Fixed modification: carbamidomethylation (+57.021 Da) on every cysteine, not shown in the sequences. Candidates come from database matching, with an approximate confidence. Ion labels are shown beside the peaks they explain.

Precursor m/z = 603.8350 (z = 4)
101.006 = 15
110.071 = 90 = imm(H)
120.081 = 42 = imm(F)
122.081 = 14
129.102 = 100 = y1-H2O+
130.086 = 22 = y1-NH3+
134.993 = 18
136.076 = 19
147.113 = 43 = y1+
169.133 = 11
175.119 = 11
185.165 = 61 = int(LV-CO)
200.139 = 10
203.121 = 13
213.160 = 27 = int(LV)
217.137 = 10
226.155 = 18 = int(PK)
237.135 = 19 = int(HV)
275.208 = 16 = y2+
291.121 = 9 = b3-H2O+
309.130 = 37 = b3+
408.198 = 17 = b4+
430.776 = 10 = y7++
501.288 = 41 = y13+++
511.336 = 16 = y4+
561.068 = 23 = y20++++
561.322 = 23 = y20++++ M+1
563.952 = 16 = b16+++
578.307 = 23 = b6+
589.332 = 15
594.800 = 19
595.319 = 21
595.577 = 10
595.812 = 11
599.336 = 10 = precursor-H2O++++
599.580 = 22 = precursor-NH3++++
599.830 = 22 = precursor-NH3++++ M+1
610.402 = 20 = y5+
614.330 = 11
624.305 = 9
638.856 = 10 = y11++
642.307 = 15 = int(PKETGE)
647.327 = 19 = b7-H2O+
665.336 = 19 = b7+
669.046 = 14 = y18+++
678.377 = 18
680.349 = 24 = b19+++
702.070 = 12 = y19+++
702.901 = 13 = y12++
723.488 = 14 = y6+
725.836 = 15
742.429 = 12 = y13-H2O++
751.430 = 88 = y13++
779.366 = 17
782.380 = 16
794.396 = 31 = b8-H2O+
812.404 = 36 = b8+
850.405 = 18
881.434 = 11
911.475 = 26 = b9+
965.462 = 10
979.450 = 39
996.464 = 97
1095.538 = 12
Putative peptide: NGHVGISFVPKETGEHLVHVKK
Estimated probability: 0.99
Lower-ranked matches: -
Chemical formula: C109H174N32O30 | Monoisotopic mass: 2411.3074 Da | Precursor mass error: +1.5 ppm | Explained intensity: 69% | Species: Homo sapiens | Precursor neutral mass: 2411.311 Da

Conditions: The sample was prepared from Homo sapiens. Conditions of this sample: run type: fraction series; material: ureter tissue; clinical group: healthy; extract: whole tissue protein extract, OFFGel isoelectric focusing prefractionation, tryptic digest; method: Q Exactive, 120 min reversed-phase gradient, DDA; fraction: OFFGel fraction 7. The enzyme used for digestion was trypsin. Method used for fragmentation: HCD.